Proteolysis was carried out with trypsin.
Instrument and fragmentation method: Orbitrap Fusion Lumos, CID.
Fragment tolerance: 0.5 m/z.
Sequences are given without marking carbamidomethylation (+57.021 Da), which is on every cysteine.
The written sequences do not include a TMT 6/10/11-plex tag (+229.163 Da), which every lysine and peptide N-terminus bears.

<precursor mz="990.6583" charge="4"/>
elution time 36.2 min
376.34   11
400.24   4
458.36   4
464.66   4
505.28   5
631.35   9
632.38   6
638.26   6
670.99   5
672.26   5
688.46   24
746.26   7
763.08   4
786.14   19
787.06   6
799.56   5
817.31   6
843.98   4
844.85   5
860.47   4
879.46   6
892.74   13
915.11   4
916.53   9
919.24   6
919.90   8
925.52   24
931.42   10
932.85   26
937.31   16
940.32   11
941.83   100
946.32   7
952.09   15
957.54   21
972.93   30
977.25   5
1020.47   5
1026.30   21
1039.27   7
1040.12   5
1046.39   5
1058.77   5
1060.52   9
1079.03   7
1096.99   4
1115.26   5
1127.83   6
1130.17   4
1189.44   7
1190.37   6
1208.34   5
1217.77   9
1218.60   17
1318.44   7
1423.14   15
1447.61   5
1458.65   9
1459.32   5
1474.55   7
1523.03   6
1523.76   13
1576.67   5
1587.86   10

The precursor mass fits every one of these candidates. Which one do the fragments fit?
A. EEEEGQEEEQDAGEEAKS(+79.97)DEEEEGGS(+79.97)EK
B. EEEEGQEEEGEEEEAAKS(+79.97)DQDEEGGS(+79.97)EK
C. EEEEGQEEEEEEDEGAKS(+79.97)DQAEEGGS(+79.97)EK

EEEEGQEEEEEEDEGAKS(+79.97)DQAEEGGS(+79.97)EK, listed as C.

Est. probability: 99%
Fragment annotation: 376.34 (y1); 505.28 (y2); 672.26 (y3); 786.14 (y5); 458.36 (y6++); 941.83 (y12++); 746.26 (b4); 931.42 (b6); 1060.52 (b7); 1189.44 (b8); 1318.44 (b9); 1447.61 (b10); 1576.67 (b11); 1423.14 (b20++); 1458.65 (b21++); 1587.86 (b23++); 631.35 (y4-H3PO4); 688.46 (y5-H3PO4); 817.31 (y6-H3PO4); 1079.03 (y16-H3PO4++); 1208.34 (y18-H3PO4++); 787.06 (y5 M+1); 1190.37 (b8 M+1)